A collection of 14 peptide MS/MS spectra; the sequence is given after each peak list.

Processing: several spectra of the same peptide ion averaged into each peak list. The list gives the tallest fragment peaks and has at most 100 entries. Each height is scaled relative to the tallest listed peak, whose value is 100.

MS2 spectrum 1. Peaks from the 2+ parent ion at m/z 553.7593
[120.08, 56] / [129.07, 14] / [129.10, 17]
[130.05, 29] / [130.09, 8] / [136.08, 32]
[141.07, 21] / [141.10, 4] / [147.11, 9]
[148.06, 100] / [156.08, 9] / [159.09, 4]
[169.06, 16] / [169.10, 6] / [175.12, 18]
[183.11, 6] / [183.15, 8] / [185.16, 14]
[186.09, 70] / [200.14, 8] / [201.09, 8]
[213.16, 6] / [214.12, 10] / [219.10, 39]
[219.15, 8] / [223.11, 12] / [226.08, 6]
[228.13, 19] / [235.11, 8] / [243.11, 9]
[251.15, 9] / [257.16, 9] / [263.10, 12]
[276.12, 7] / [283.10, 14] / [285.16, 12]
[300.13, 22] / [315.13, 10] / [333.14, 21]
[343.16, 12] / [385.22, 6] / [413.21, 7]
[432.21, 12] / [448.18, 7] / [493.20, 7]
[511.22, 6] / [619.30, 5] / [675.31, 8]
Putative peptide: GQNLDFVGGAE
Assignment confidence: confident
Annotation: 120.08 = F immonium | 129.07 = int(GA) | 130.05 = y(1)-H2O | 148.06 = y(1) | 169.06 = b(2)-NH3 | 186.09 = b(2) | 200.14 = int(NL-CO) | 201.09 = y(2)-H2O | 214.12 = int(VGG) | 219.10 = y(2) | 228.13 = int(NL) | 235.11 = int(DF-CO) | 243.11 = int(QN) | 263.10 = int(DF) | 276.12 = y(3) | 283.10 = b(3)-NH3 | 285.16 = int(VGGA) | 300.13 = b(3) | 315.13 = y(4)-H2O | 333.14 = y(4) | 343.16 = int(NLD) | 385.22 = a(4) | 413.21 = b(4) | 432.21 = y(5) | 511.22 = b(5)-NH3 | 675.31 = b(6)

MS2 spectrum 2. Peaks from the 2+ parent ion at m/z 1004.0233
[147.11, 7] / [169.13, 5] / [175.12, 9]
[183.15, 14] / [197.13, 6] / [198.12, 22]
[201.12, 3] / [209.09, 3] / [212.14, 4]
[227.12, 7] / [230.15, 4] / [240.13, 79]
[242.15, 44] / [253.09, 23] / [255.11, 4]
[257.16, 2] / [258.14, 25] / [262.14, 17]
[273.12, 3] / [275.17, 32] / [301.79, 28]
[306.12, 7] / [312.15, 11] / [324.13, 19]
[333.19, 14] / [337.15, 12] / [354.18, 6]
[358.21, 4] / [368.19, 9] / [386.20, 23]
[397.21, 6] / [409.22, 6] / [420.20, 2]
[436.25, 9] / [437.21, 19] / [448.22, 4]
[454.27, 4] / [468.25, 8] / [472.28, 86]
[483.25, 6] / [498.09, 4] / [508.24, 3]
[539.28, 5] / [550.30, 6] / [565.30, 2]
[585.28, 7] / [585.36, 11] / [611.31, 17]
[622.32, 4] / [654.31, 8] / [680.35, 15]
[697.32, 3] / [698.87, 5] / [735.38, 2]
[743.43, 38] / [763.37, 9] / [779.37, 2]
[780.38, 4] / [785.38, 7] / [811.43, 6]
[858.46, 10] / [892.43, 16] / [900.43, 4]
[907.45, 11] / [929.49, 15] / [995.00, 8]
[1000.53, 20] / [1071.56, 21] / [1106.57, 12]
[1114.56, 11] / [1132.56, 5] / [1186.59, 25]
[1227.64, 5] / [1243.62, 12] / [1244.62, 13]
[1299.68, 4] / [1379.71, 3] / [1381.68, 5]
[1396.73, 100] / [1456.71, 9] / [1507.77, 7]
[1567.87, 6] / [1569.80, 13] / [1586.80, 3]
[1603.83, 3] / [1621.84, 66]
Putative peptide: GSIQPQPIDAAADGTLPLDK
Assignment confidence: confident
Annotation: 147.11 = y(1) | 201.12 = int(SI) | 230.15 = a(3) | 240.13 = b(3)-H2O | 242.15 = int(IQ) | 258.14 = b(3) | 262.14 = y(2) | 354.18 = int(QPQ) | 358.21 = a(4) | 368.19 = b(4)-H2O | 386.20 = b(4) | 397.21 = int(PIDA) | 436.25 = int(PQPI) | 454.27 = y(4)-H2O | 468.25 = int(PIDAA) | 472.28 = y(4) | 483.25 = b(5) | 539.28 = int(PIDAAA) | 585.36 = y(5) | 611.31 = b(6) | 622.32 = int(PQPIDA) | 698.87 = y(14)++ | 743.43 = y(7) | 811.43 = y(16)++ | 858.46 = y(8) | 929.49 = y(9) | 1000.53 = y(10) | 1071.56 = y(11) | 1132.56 = b(12)-NH3 | 1186.59 = y(12) | 1299.68 = y(13) | 1379.71 = y(14)-NH3 | 1396.73 = y(14) | 1507.77 = y(15)-NH3 | 1603.83 = y(16)-H2O | 1621.84 = y(16)

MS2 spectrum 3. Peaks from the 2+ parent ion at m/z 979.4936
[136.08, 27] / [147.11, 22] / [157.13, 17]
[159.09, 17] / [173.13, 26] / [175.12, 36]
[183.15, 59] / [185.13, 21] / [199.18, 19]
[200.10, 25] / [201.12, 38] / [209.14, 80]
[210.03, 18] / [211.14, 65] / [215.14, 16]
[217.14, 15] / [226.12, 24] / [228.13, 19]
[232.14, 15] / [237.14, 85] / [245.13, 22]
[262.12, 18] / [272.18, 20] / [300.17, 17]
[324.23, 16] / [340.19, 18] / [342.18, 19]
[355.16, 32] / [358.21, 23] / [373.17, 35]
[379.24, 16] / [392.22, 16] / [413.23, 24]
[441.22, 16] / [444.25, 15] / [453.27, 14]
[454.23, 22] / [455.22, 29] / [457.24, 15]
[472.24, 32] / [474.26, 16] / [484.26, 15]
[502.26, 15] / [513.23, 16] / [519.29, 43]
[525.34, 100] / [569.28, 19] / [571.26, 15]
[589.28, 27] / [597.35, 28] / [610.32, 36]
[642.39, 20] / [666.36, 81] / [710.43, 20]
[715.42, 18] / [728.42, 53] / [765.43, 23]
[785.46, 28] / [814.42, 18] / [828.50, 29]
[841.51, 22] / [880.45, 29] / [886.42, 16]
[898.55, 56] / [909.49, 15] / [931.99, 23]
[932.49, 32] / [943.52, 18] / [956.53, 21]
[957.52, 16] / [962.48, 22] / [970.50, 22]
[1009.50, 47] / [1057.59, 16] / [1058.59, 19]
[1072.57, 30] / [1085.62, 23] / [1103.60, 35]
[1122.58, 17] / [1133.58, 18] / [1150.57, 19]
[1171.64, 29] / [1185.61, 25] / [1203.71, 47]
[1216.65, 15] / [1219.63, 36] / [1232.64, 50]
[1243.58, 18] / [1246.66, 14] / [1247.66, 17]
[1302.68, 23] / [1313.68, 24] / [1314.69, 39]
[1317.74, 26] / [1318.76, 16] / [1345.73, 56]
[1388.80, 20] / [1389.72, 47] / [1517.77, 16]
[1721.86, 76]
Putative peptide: HVGFQSMVEDILQVAER
Assignment confidence: confident
Annotation: 175.12 = y(1) | 209.14 = a(2) | 237.14 = b(2) | 413.23 = a(4) | 441.22 = b(4) | 457.24 = y(4)-NH3 | 569.28 = b(5) | 715.42 = y(6) | 828.50 = y(7) | 886.42 = b(8) | 943.52 = y(8) | 970.50 = p-H2O++ | 1072.57 = y(9) | 1171.64 = y(10) | 1243.58 = b(11) | 1302.68 = y(11) | 1389.72 = y(12) | 1517.77 = y(13) | 1721.86 = y(15)

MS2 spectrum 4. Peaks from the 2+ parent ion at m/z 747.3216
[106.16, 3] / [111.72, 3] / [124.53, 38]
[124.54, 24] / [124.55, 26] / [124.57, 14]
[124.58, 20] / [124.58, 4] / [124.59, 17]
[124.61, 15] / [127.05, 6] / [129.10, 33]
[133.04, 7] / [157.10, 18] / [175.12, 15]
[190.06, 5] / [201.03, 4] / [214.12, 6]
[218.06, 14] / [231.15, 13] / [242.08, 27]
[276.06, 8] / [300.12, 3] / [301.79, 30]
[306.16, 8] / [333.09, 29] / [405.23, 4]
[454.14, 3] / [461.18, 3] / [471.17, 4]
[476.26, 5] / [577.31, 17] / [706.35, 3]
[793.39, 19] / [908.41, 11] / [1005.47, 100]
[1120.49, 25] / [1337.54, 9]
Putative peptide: GVGC[Carbamidomethyl]DPDSETAVMR
Assignment confidence: confident
Annotation: 129.10 = a(2) | 133.04 = C(cam) immonium | 157.10 = b(2) | 175.12 = y(1) | 190.06 = int(GC[Carbamidomethyl]-CO) | 214.12 = b(3) | 218.06 = int(GC[Carbamidomethyl]) | 276.06 = int(C[Carbamidomethyl]D) | 300.12 = int(PDS) | 306.16 = y(2) | 333.09 = int(GC[Carbamidomethyl]D) | 405.23 = y(3) | 471.17 = b(5)-H2O | 476.26 = y(4) | 577.31 = y(5) | 706.35 = y(6) | 793.39 = y(7) | 908.41 = y(8) | 1005.47 = y(9) | 1120.49 = y(10) | 1337.54 = y(12)

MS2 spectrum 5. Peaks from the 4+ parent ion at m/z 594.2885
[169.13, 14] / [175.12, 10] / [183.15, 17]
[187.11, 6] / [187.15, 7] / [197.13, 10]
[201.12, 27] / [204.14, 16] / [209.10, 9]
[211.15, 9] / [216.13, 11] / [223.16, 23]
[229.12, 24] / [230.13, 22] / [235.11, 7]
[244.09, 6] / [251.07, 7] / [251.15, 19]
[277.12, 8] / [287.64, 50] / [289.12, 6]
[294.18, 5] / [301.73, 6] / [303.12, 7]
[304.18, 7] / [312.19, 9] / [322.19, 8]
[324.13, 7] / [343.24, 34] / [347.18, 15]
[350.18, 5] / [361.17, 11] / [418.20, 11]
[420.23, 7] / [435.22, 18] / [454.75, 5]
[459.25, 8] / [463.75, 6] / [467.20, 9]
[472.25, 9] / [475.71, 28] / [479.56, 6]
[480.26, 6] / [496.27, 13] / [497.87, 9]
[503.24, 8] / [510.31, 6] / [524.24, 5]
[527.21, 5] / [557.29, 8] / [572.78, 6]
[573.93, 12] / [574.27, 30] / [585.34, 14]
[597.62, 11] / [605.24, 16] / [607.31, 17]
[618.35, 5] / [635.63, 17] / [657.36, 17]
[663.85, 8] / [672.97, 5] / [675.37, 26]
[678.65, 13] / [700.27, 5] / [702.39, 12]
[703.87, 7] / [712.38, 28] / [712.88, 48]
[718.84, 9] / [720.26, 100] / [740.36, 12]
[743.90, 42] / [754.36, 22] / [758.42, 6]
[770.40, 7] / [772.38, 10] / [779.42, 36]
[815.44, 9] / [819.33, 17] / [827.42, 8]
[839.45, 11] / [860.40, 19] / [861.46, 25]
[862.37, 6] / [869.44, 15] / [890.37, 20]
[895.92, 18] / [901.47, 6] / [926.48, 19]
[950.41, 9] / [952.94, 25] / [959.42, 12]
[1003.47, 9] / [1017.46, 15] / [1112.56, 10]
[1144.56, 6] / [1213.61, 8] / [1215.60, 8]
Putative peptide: HIAHDFN[Deamidated]DPLTWSHNRVEGK
Assignment confidence: confident
Annotation: 187.11 = y(2)-NH3 | 204.14 = y(2) | 223.16 = a(2) | 230.13 = b(4)++ | 251.15 = b(2) | 287.64 = b(5)++ | 294.18 = int(PLT-H2O) | 304.18 = b(3)-H2O | 312.19 = int(PLT) | 322.19 = b(3) | 324.13 = int(AHD) | 361.17 = b(6)++ | 420.23 = y(7)++ | 459.25 = b(4) | 463.75 = y(8)++ | 467.20 = b(8)-H2O++ | 574.27 = b(5) | 607.31 = y(10)++ | 663.85 = y(11)++ | 702.39 = y(6) | 712.38 = y(12)++ | 712.88 = y(12)++ M+1 | 839.45 = y(7) | 926.48 = y(8) | 1112.56 = y(9) | 1213.61 = y(10)

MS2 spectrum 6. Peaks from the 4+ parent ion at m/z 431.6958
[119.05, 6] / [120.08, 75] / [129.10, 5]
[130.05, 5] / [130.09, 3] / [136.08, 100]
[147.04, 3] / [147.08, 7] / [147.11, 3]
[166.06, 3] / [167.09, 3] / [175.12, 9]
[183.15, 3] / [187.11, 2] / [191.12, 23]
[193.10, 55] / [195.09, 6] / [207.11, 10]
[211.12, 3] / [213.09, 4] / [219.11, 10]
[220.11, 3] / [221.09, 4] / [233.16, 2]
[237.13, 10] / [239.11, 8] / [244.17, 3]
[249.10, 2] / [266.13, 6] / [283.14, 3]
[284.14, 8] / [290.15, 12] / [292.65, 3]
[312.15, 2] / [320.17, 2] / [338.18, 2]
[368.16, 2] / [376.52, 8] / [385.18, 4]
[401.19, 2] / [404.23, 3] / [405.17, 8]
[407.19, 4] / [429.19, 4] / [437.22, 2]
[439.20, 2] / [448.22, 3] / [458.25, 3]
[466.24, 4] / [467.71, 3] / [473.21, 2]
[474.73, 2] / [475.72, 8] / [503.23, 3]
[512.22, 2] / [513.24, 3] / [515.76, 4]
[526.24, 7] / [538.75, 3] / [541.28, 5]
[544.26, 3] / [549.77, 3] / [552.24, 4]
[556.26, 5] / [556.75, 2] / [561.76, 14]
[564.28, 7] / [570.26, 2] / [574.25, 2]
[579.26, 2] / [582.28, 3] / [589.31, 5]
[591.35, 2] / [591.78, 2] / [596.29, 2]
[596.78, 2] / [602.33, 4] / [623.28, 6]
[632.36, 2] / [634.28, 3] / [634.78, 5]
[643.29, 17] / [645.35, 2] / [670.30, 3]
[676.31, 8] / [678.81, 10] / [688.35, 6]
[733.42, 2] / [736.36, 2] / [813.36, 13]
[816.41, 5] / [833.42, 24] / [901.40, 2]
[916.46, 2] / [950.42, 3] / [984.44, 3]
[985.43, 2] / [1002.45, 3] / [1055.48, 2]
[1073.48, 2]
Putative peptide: GYFAYATHHYQTHQ
Assignment confidence: confident
Annotation: 120.08 = F immonium | 130.05 = y(1)-NH3 | 136.08 = Y immonium | 147.08 = y(1) | 191.12 = int(FA-CO) | 193.10 = y(3)++ | 211.12 = int(TH-CO) | 219.11 = int(FA) | 221.09 = b(2) | 239.11 = int(TH) | 266.13 = y(2)-H2O | 284.14 = y(2) | 368.16 = b(3) | 385.18 = y(3) | 407.19 = y(6)++ | 429.19 = y(10)+++ | 439.20 = b(4) | 473.21 = int(YATH) | 475.72 = y(7)++ | 513.24 = y(4) | 526.24 = y(8)++ | 556.26 = y(13)+++ | 561.76 = y(9)++ | 634.28 = y(10)-H2O++ | 634.78 = y(10)-NH3++ | 643.29 = y(10)++ | 670.30 = b(11)++ | 676.31 = y(5) | 678.81 = y(11)++ | 813.36 = y(6) | 950.42 = y(7)

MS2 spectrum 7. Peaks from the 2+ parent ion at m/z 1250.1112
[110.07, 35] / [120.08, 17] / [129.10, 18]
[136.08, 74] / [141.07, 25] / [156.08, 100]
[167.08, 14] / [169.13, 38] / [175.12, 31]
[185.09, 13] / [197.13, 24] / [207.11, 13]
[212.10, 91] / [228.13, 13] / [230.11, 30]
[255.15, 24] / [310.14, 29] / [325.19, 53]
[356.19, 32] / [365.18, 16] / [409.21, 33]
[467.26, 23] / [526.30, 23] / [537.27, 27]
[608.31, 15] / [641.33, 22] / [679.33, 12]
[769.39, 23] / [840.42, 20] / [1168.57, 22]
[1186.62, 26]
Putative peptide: GTAYPDPVQAAFIAEQAGADGITVH
Assignment confidence: fairly confident
Annotation: 110.07 = H immonium | 120.08 = F immonium | 136.08 = Y immonium | 141.07 = b(2)-H2O | 156.08 = y(1) | 169.13 = int(PV-CO) | 197.13 = int(PV) | 212.10 = b(3)-H2O | 228.13 = int(VQ) | 230.11 = b(3) | 255.15 = y(2) | 310.14 = int(PDP) | 325.19 = int(PVQ) | 356.19 = y(3) | 409.21 = int(PDPV) | 467.26 = int(PVQAA) | 526.30 = y(5) | 537.27 = int(PDPVQ) | 608.31 = int(PDPVQA) | 641.33 = y(6) | 769.39 = y(8) | 840.42 = y(9) | 1168.57 = y(12)

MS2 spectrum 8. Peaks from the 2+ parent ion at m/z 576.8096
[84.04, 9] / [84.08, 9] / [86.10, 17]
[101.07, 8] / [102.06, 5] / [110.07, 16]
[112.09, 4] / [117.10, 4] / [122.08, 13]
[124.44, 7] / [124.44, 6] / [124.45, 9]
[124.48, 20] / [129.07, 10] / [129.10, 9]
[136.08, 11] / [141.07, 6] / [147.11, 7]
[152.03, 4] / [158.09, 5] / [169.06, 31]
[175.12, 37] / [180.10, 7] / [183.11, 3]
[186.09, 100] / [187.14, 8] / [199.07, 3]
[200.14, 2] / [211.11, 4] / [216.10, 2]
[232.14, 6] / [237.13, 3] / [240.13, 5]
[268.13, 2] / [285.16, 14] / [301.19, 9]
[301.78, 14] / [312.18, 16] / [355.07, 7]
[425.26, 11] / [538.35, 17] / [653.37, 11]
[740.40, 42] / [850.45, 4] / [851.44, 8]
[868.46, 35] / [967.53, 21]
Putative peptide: GQVQSDIIHR
Assignment confidence: confident
Annotation: 84.04 = Q-NH3 immonium | 86.10 = L/I immonium | 101.07 = Q immonium | 110.07 = H immonium | 112.09 = R-NH3 immonium | 158.09 = a(2) | 169.06 = b(2)-NH3 | 175.12 = y(1) | 186.09 = b(2) | 216.10 = int(QS) | 268.13 = b(3)-NH3 | 285.16 = b(3) | 312.18 = y(2) | 425.26 = y(3) | 538.35 = y(4) | 653.37 = y(5) | 740.40 = y(6) | 850.45 = y(7)-H2O | 851.44 = y(7)-NH3 | 868.46 = y(7) | 967.53 = y(8)

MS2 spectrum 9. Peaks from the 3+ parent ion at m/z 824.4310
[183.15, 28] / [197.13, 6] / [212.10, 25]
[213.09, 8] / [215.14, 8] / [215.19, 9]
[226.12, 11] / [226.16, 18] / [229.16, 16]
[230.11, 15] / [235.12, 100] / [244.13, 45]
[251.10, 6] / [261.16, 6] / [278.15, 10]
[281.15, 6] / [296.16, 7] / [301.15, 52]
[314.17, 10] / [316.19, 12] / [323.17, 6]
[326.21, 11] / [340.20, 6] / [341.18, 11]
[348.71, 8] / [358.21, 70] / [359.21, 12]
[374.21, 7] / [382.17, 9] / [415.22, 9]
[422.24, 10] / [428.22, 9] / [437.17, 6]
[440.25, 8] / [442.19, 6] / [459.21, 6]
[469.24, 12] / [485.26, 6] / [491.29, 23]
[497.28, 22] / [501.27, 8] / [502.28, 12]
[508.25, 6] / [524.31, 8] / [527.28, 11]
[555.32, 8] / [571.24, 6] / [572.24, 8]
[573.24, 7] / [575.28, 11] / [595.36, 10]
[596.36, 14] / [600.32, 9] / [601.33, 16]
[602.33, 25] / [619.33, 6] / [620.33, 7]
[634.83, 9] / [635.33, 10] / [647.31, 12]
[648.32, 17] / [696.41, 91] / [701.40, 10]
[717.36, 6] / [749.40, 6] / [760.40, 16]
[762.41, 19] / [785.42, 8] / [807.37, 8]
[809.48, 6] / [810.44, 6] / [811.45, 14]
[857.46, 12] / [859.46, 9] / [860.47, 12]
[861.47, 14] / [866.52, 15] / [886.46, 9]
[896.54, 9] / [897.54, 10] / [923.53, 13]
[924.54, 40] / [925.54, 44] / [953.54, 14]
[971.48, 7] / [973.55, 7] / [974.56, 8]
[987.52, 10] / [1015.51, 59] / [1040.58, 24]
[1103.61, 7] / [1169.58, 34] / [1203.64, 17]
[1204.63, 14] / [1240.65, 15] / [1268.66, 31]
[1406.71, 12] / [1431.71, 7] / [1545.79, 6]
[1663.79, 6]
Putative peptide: GMVMRPITEPGVYSSGIPLQPNK
Assignment confidence: confident
Annotation: 197.13 = int(IT-H2O) | 212.10 = int(PN) | 215.14 = int(IT) | 226.12 = int(QP) | 235.12 = y(4)-NH3++ | 244.13 = y(2)-NH3 | 251.10 = int(YS) | 261.16 = y(2) | 340.20 = y(3)-H2O | 341.18 = y(3)-NH3 | 348.71 = y(6)++ | 358.21 = y(3) | 359.21 = y(3) M+1 | 469.24 = y(4)-NH3 | 508.25 = b(9)++ | 575.28 = b(5) | 602.33 = y(11)++ | 634.83 = b(12)++ | 635.33 = b(12)++ M+1 | 696.41 = y(6) | 785.42 = b(7) | 809.48 = y(7) | 866.52 = y(8) | 886.46 = b(8) | 953.54 = y(9) | 987.52 = a(9) | 1015.51 = b(9) | 1040.58 = y(10) | 1169.58 = b(11) | 1203.64 = y(11) | 1204.63 = y(11) M+1 | 1240.65 = a(12) | 1268.66 = b(12) | 1431.71 = b(13)

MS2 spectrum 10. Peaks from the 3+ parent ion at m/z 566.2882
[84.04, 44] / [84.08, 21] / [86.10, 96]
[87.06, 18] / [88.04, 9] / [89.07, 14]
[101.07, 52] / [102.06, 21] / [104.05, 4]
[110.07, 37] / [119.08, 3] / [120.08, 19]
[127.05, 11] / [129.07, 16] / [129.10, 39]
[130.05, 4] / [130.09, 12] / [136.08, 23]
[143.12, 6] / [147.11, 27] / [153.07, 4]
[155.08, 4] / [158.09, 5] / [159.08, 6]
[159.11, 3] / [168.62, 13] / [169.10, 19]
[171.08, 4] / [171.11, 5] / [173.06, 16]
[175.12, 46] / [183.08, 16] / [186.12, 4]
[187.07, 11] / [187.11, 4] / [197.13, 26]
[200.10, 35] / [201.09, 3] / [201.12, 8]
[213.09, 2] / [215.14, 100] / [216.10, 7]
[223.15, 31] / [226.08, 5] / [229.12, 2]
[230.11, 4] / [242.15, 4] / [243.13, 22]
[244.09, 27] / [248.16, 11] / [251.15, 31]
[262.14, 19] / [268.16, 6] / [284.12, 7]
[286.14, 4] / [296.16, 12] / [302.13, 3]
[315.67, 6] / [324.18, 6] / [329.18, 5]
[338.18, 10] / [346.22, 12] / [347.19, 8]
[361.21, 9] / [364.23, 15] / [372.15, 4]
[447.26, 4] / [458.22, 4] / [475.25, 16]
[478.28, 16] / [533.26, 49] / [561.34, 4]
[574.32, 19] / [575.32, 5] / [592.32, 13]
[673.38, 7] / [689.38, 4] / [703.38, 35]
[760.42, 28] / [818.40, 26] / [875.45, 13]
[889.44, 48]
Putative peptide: HIINN[Deamidated]TQDSVVNVDK
Assignment confidence: fairly confident
Alternative assignments: HIIN[Deamidated]NTQDSVVNVDK - doubtful
Localization is not certain.
Annotation for the leading candidate: 84.04 = Q-NH3 immonium | 84.08 = K-NH3 immonium | 86.10 = L/I immonium | 87.06 = N immonium | 88.04 = D immonium | 101.07 = Q immonium | 110.07 = H immonium | 129.10 = y(1)-H2O | 130.09 = y(1)-NH3 | 147.11 = y(1) | 223.15 = a(2) | 251.15 = b(2) | 262.14 = y(2) | 284.12 = int(DSV-H2O) | 302.13 = int(DSV) | 346.22 = b(3)-H2O | 361.21 = y(3) | 364.23 = b(3) | 458.22 = y(4)-NH3 | 475.25 = y(4) | 478.28 = b(4) | 574.32 = y(5) | 575.32 = y(5) M+1 | 760.42 = y(7) | 875.45 = y(8)

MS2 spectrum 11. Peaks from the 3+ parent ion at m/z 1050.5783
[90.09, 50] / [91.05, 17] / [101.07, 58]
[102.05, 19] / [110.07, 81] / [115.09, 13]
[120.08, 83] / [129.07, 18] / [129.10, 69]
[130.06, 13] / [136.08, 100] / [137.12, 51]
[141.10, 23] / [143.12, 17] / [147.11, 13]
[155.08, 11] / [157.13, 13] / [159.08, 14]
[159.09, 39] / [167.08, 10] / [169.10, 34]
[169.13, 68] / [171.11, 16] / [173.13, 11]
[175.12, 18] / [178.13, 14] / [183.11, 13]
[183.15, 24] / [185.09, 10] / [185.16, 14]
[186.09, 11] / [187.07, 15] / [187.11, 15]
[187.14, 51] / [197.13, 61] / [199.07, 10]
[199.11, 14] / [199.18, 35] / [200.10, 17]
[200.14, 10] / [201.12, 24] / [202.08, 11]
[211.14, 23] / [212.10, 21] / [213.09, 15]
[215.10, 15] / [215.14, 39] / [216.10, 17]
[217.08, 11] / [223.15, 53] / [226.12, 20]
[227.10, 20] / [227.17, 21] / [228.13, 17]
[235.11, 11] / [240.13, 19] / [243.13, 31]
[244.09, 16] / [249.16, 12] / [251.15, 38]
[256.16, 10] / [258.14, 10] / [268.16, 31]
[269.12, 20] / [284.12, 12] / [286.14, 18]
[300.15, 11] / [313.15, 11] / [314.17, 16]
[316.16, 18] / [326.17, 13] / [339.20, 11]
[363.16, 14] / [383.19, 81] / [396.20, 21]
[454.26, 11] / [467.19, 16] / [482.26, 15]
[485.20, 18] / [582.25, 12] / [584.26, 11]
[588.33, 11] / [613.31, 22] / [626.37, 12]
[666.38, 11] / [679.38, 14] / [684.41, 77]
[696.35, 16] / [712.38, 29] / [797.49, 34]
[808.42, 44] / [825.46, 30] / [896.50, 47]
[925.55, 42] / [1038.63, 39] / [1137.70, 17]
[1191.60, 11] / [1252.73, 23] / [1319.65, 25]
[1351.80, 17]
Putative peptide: HIYAQVIAPNGSEVLVAASTVEKAIAEQLK
Assignment confidence: fairly confident
Annotation: 101.07 = Q immonium | 102.05 = E immonium | 110.07 = H immonium | 129.10 = y(1)-H2O | 136.08 = Y immonium | 147.11 = y(1) | 223.15 = a(2) | 251.15 = b(2) | 256.16 = int(AIA) | 269.12 = int(PNG) | 314.17 = int(IAE) | 363.16 = int(YAQ) | 396.20 = b(3)-H2O | 485.20 = int(PNGSE) | 584.26 = int(PNGSEV) | 588.33 = y(5) | 613.31 = b(5) | 712.38 = b(6) | 825.46 = b(7) | 896.50 = b(8)

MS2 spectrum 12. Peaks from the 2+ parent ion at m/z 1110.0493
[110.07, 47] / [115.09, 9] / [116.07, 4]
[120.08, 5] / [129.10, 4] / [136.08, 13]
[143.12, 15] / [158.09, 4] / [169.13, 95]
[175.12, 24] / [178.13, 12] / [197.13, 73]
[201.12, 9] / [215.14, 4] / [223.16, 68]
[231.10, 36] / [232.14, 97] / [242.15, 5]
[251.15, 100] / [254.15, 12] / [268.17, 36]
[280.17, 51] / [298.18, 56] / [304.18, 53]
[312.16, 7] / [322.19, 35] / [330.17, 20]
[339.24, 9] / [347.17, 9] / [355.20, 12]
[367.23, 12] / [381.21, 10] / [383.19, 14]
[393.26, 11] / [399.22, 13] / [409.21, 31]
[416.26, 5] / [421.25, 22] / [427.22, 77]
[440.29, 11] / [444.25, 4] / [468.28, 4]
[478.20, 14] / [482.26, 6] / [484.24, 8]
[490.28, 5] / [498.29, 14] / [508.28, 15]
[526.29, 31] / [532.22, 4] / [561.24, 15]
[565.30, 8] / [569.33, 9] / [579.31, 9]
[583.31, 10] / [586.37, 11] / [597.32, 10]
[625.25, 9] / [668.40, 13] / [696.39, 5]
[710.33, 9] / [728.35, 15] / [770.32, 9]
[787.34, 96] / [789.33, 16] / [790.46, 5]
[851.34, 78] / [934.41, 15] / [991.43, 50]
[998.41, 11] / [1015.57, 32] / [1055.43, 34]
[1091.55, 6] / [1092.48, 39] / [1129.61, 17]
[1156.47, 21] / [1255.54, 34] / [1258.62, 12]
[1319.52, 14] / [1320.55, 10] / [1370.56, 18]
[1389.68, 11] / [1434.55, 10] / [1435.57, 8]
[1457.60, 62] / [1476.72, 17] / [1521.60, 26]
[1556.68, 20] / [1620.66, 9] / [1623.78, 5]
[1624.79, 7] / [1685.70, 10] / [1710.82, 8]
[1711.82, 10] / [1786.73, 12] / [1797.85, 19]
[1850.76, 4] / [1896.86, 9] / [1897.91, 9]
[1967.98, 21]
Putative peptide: HLAVSSFSMEN[Deamidated]PQGFGLLQR
Assignment confidence: confident
Annotation: 110.07 = H immonium | 120.08 = F immonium | 158.09 = y(1)-NH3 | 175.12 = y(1) | 223.16 = a(2) | 251.15 = b(2) | 304.18 = b(3)-H2O | 322.19 = b(3) | 393.26 = a(4) | 416.26 = y(3) | 421.25 = b(4) | 490.28 = b(5)-H2O | 569.33 = y(5)-NH3 | 586.37 = y(5) | 790.46 = y(7) | 1015.57 = y(9) | 1624.79 = y(14) | 1711.82 = y(15) | 1897.91 = y(17)

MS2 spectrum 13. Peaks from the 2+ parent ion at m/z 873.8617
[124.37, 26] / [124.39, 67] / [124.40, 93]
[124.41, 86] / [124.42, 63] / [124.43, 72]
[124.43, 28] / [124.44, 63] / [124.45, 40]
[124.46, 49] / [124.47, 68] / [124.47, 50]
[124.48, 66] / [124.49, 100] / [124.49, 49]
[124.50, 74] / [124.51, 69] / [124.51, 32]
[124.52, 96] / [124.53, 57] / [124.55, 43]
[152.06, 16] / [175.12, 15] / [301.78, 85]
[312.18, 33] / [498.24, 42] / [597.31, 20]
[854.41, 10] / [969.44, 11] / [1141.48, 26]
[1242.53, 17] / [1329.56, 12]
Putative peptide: GTDGSSTGDDQEVGEHR
Assignment confidence: fairly confident
Annotation: 175.12 = y(1) | 312.18 = y(2) | 498.24 = y(4) | 597.31 = y(5) | 854.41 = y(7) | 969.44 = y(8) | 1141.48 = y(10) | 1242.53 = y(11) | 1329.56 = y(12)

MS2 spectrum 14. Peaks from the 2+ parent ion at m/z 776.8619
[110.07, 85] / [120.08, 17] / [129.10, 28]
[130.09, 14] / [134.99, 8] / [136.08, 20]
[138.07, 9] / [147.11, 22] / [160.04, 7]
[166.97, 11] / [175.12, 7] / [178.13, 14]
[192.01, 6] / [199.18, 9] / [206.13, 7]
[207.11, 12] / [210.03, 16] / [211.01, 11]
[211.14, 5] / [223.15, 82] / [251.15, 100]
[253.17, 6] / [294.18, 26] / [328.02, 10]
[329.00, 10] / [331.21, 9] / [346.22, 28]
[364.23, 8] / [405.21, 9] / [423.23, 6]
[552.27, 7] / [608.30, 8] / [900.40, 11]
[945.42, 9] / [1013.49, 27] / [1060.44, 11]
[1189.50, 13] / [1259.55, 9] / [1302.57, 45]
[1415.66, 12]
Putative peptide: HLLEDYTEEEFK
Assignment confidence: confident
Annotation: 110.07 = H immonium | 120.08 = F immonium | 129.10 = y(1)-H2O | 130.09 = y(1)-NH3 | 136.08 = Y immonium | 147.11 = y(1) | 223.15 = a(2) | 251.15 = b(2) | 294.18 = y(2) | 346.22 = b(3)-H2O | 364.23 = b(3) | 405.21 = y(3)-H2O | 423.23 = y(3) | 552.27 = y(4) | 608.30 = b(5) | 945.42 = y(7) | 1060.44 = y(8) | 1189.50 = y(9) | 1259.55 = b(10) | 1302.57 = y(10) | 1415.66 = y(11)

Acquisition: The specimen is from Escherichia coli. How were the ions fragmented? By HCD.